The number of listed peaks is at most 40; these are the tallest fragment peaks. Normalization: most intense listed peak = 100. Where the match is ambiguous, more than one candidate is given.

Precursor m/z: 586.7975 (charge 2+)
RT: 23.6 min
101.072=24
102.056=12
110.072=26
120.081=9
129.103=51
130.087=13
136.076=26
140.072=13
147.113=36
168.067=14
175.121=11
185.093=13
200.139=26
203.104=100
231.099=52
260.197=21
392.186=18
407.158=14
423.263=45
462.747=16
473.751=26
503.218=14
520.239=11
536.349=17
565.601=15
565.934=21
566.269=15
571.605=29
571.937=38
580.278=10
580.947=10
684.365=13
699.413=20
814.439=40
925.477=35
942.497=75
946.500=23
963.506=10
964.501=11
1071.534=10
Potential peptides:
* TEQDYIYIK (99%)
Modifications: none
Chemical formula: C54H81N11O18
Theoretical neutral mass: 1171.5761 Da
Error: +3.7 ppm
Bonds covered: 8 of 8
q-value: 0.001
Observed mass: 1171.580 Da
Peptide ends: one end was not made by the enzyme
Order taken from the database: none
Peak identities: imm Q at 101.072; imm E at 102.056; y1-H2O at 129.103; y1-NH3 at 130.087; imm Y at 136.076; y1 at 147.113; a2 at 203.104; b2 at 231.099; y2 at 260.197; internal DYI at 392.186; internal QDY at 407.158; y3 at 423.263; y7-H2O(2+) at 462.747; internal QDYI at 520.239; y4 at 536.349; y5 at 699.413; y6 at 814.439; y7-NH3 at 925.477; y7 at 942.497; y8 at 1071.534

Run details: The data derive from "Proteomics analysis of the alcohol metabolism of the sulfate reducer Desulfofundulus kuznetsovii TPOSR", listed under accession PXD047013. The origin of the sample is Desulfofundulus sp. TPOSR. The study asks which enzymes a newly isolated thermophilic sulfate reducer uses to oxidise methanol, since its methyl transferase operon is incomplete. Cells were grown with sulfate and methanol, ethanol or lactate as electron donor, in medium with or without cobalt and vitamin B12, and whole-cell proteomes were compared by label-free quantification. Recorded for this sample: strain: TPOSR (DSM 110707); genome: GCF_011393055.1; material: cells; time: mid-exponential phase. Enzyme: trypsin. Instrument and fragmentation method: Orbitrap Exploris 480, HCD.